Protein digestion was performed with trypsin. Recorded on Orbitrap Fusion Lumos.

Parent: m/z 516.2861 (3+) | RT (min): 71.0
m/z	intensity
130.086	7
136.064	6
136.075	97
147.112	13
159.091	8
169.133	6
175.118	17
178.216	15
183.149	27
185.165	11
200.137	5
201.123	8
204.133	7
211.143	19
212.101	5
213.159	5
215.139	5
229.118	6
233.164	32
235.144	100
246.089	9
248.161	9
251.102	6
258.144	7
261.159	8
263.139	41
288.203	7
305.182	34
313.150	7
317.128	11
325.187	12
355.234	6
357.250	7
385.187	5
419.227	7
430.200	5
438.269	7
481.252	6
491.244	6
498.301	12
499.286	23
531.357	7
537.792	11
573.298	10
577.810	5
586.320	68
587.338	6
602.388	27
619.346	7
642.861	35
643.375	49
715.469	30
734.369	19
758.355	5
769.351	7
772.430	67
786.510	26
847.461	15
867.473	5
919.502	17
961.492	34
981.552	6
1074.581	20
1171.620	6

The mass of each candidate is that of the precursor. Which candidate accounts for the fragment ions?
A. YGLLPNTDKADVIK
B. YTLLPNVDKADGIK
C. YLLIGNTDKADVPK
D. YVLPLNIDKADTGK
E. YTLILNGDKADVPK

Select D (YVLPLNIDKADTGK).

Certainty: 0.99
Ion assignments: y1 (147.112), y2 (204.133), y3 (305.182), y5 (491.244), y6 (619.346), y7 (734.369), y8 (847.461), y9 (961.492), y9²⁺ (481.252), y10 (1074.581), y10²⁺ (537.792), y11 (1171.620), y11²⁺ (586.320), y12²⁺ (642.861), b2 (263.139), y1-NH3 (130.086), y11-NH3²⁺ (577.810), a2 (235.144), internal-LP-CO (183.149), internal-VL-CO (185.165), internal-KA (200.137), internal-ID-CO (201.123), internal-LP (211.143), internal-VL (213.159), internal-ID (229.118), internal-PLN (325.187), internal-LPLN (438.269), immonium Y (136.075)
Another precursor seems to contribute: GGMALALAVTK, 2+, precursor 516.30. Ions: b3 (246.089), y2 (248.161), b4 (317.128), y6 (602.388), y7 (715.469), y8 (786.510)